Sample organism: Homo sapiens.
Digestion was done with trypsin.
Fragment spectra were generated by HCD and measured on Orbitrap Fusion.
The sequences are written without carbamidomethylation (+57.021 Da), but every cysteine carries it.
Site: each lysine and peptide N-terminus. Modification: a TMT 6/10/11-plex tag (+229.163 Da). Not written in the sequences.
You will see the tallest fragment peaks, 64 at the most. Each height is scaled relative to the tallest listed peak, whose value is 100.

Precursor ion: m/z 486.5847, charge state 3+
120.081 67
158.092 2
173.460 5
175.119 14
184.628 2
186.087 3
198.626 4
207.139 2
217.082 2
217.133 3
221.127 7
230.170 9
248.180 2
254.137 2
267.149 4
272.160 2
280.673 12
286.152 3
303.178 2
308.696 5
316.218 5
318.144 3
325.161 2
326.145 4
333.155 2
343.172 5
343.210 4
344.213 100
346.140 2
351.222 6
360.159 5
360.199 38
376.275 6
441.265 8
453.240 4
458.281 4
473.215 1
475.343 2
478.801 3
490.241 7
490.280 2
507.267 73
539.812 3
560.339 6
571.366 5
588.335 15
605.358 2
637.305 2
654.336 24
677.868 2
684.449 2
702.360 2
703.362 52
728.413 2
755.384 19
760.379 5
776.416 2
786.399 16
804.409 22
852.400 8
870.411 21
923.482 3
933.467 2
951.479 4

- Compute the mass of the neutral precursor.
  It comes to 1456.732 Da, via (m/z − 1.00728) × 3.

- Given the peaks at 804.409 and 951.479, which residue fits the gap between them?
  gap=147.070; residue=phenylalanine (F); residue mass=147.068

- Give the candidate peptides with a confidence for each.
  #1 NPFDTFFGQR: 99%

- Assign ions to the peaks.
  175.119 (y1), 303.178 (y2), 360.199 (y3), 507.267 (y4), 254.137 (y4²⁺), 654.336 (y5), 755.384 (y6), 870.411 (y7), 344.213 (b1), 441.265 (b2), 588.335 (b3), 703.362 (b4), 804.409 (b5), 951.479 (b6), 158.092 (y1-NH3), 286.152 (y2-NH3), 343.172 (y3-NH3), 490.241 (y4-NH3), 637.305 (y5-NH3), 852.400 (y7-H2O), 786.399 (b5-H2O), 933.467 (b6-H2O), 316.218 (a1), 560.339 (a3), 776.416 (a5), 923.482 (a6), 186.087 (int GQ), 217.082 (int DT), 333.155 (int FGQ), 120.081 (imm(F)), 230.170 (whole tag)

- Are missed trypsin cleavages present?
  No, none.

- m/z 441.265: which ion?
  That's b2 at m/z 441.265, in other words the first 2 residues (NP), charge 1+.